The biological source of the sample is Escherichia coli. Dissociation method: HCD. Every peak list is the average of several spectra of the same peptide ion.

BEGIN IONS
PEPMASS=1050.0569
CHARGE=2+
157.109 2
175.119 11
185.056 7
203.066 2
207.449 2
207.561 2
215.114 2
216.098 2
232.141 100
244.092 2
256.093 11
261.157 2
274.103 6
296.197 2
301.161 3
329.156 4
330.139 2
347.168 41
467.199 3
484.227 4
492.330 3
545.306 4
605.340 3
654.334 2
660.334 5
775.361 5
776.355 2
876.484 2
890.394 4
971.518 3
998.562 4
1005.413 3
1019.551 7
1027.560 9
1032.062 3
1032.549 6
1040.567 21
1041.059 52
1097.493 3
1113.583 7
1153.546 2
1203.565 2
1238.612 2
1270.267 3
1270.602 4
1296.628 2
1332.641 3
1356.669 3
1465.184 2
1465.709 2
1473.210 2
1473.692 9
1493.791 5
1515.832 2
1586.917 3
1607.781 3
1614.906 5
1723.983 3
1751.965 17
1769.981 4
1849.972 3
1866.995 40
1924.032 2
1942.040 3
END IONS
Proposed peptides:
* RSTIFPN(+0.98)MIGLTIAVHN(+0.98)GR, probability 0.90
PTMs: deamidation on N7 and deamidation on N17 | Molecular formula: C92H151N27O27S | Theoretical neutral mass: 2098.0993 Da | Explained intensity: 48% | Source protein: Small ribosomal subunit protein uS19 (rpsS, P0A7U3) | Residues: 37-55
Fragment annotation: 232.141 [y2], 1041.059 [precursor-H2O²⁺], 347.168 [y3], 175.119 [y1], 329.156 [y3-H2O], 484.227 [y4], 1849.972 [b17-H2O], 605.340 [b5], 467.199 [y4-NH3], 157.109 [y1-H2O], 261.157 [internal-IF], 330.139 [y3-NH3], 215.114 [y2-NH3], 654.334 [y6]